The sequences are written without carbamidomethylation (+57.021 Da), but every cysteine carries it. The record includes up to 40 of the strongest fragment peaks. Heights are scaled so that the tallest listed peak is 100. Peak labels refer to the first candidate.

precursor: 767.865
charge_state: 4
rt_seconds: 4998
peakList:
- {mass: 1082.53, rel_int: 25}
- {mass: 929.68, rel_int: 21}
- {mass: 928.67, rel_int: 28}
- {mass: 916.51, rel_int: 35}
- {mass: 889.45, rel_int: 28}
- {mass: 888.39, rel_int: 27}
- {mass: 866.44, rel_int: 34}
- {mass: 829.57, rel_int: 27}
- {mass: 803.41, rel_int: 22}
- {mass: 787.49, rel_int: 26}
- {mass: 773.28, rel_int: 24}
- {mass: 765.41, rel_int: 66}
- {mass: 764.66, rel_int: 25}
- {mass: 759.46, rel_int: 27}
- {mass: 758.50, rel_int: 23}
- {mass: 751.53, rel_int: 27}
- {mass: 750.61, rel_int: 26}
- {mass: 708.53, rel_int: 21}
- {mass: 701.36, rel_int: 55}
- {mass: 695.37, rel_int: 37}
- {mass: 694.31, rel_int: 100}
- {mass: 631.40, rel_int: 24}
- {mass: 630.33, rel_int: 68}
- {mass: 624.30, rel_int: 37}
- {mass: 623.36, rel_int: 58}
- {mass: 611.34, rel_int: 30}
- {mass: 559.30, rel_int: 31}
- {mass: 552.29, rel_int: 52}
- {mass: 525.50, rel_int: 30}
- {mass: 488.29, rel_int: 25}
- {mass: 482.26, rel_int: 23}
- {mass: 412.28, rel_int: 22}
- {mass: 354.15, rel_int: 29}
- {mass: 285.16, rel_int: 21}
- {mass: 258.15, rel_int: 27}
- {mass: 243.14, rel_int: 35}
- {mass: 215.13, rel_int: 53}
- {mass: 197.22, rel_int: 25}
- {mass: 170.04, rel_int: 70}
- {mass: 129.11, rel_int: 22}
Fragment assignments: 552.29 y4, 623.36 y5 +A, 694.31 y6 +A, 765.41 y7 +A, 866.44 y8 +T, 1082.53 y10 +DT, 243.14 b2 +EL, 708.53 b12++, 829.57 b14++ +LE, 354.15 b3-H2O, 482.26 b4-H2O, 611.34 b5-H2O, 928.67 b16-H2O++, 215.13 a2, 695.37 y6 isotope
Possible identities:
1) ELEQELESLKSELEESIDTTAAATEM(+15.99)R (0.90)
Elemental formula: C126H210N32O54S
Theoretical neutral mass: 3067.4391 Da
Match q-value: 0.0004
Source protein: Uncharacterized protein (A0A913XA20)
Order not shown by the fragments: E1-L2, E3-E12, L13-E14, E15-I17, D18-T19, T24-R27

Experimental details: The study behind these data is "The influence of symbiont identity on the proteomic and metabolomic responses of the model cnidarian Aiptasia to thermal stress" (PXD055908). Sample source (organism): Exaiptasia diaphana. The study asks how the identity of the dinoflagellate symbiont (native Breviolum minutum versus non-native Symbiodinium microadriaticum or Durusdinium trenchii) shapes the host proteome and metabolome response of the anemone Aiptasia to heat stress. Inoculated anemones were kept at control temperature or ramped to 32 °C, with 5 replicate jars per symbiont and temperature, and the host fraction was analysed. Protease for the digest: trypsin. Instrument = Orbitrap Fusion Lumos; fragmentation = HCD. Fragment masses are of low resolution, good to about 0.5 m/z.